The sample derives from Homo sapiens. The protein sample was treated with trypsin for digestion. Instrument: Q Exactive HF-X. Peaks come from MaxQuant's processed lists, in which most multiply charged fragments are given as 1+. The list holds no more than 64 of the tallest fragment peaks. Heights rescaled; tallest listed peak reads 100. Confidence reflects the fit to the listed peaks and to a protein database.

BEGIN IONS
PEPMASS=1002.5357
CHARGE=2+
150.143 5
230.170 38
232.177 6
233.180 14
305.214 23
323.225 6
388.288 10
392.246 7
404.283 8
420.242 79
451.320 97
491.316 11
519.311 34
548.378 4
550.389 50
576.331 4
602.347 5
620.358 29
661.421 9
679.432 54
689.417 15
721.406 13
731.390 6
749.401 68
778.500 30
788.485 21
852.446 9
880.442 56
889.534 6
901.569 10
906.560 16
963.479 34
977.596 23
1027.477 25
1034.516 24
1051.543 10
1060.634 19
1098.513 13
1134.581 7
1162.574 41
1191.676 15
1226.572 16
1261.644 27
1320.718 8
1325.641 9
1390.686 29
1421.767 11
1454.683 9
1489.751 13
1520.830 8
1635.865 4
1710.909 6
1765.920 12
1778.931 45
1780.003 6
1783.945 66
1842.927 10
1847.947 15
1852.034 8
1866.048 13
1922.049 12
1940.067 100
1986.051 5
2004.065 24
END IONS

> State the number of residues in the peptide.
12 residues in total.

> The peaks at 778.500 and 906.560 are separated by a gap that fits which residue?
The residue mass of glutamine (Q) is 128.059, which matches the gap of 128.060.

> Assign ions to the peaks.
451.320	y1 +K(tmtpro)
550.389	y2 +V
679.432	y3 +E
778.500	y4 +V
906.560	y5 +Q
977.596	y6 +A
420.242	b1 +(tmtpro)-D
519.311	b2 +V
620.358	b3 +T
749.401	b4 +E
880.442	b5 +M
1027.477	b6 +M(ox)
1098.513	b7 +A
1226.572	b8 +Q
1325.641	b9 +V
1454.683	b10 +E
661.421	y3-H2O
889.534	y5-NH3
1060.634	y7-CH4SO
1191.676	y8-CH4SO
1320.718	y9-CH4SO
1421.767	y10-CH4SO
1520.830	y11-CH4SO
602.347	b3-H2O
731.390	b4-H2O
963.479	b6-CH4SO
1034.516	b7-CH4SO
1162.574	b8-CH4SO
1261.644	b9-CH4SO
1390.686	b10-CH4SO
1489.751	b11-CH4SO
392.246	a1
491.316	a2
721.406	a4
852.446	a5
2004.065	precursor
305.214	whole tag

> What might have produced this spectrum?
- (tmtpro)-DVTEMM(ox)AQVEVK(tmtpro), 98%

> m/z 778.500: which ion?
The ion at m/z 778.500 is y4, corresponding to the last 4 residues (VEVK), charge 1+.

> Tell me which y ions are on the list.
y1, y2, y3, y4, y5 and y6.

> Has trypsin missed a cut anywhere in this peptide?
Zero missed sites.

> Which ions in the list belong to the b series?
b1, b2, b3, b4, b5, b6, b7, b8, b9 and b10.